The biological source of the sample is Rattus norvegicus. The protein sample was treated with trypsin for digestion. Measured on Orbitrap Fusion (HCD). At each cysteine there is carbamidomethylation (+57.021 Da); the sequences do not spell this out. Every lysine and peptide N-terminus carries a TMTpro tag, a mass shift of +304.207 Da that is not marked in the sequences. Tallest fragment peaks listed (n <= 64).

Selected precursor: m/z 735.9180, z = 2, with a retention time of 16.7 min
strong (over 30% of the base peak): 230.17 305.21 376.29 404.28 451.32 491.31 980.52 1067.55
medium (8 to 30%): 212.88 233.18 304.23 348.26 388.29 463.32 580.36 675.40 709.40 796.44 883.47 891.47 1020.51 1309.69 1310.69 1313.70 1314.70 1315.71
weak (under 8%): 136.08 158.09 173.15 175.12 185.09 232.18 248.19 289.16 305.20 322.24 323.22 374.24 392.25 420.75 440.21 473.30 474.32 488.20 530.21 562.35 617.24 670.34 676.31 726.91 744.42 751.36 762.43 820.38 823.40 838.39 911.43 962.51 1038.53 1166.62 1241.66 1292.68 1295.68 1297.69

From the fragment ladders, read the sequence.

Converting the precursor at m/z 735.9180 (2+) to neutral mass gives 1469.821 Da.

y ladder, read from the C-terminal end, beginning with water plus a proton (19.018):
y1 451.32: +432.30 = K(+304.21)
y2 580.36: +129.04 = E
y3 709.40: +129.04 = E
y4 796.44: +87.04 = S
y5 883.47: +87.03 = S
y6 980.52: +97.05 = P
y7 1067.55: +87.03 = S
Last y -> MH+ (whole peptide): 403.28 = V with the terminal +304.21

Reading the b ions from the N-terminus, with a proton (1.007) as the start:
b1 404.28: +403.27 = V with the terminal +304.21
b2 491.31: +87.03 = S
b4 675.40: +184.09 = a gap that may be P + S (this step gives no order)
b5 762.43: +87.03 = S
b6 891.47: +129.04 = E
b7 1020.51: +129.04 = E
Step from the final b ion to the whole peptide (MH+ - H2O): 432.31 = K(+304.21)

Spectrum assigned to VSPSSEEK (calc. 1469.822 Da).

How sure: secure
Ion assignments: {"y1": 451.32, "y2": 580.36, "y3": 709.40, "y4": 796.44, "y5": 883.47, "y6": 980.52, "y7": 1067.55, "b1": 404.28, "b2": 491.31, "b4": 675.40, "b5": 762.43, "b6": 891.47, "b7": 1020.51, "y2-H2O": 562.35, "y6-H2O": 962.51, "b2-H2O": 473.30, "b5-H2O": 744.42, "a1": 376.29, "a2": 463.32, "precursor-H2O++": 726.91, "int(SP)": 185.09, "int(PSSEE)": 530.21, "cleaved tag": 305.21}